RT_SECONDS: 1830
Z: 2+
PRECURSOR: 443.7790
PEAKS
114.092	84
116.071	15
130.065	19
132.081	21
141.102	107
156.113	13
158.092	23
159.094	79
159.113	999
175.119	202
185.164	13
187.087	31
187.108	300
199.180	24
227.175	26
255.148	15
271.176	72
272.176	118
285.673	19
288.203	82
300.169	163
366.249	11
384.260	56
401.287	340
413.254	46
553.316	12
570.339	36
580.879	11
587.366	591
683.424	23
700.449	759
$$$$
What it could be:
1. VSWLLIR, 60%
2. VSLWLIR, 25%
The order of two neighbouring residues is in doubt.
Matched peaks under the best match: y1-NH3 = 158.09 | W immonium = 159.09 | a2 = 159.11 | y1 = 175.12 | b2 = 187.11 | internal LL-CO = 199.18 | internal LL = 227.18 | y2-NH3 = 271.18 | internal WL-CO = 272.18 | y2 = 288.20 | internal WL = 300.17 | y3-NH3 = 384.26 | y3 = 401.29 | internal WLL = 413.25 | y5-NH3 = 683.42 | y5 = 700.45

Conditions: The proteins were cleaved with trypsin. Spectra from Q Exactive.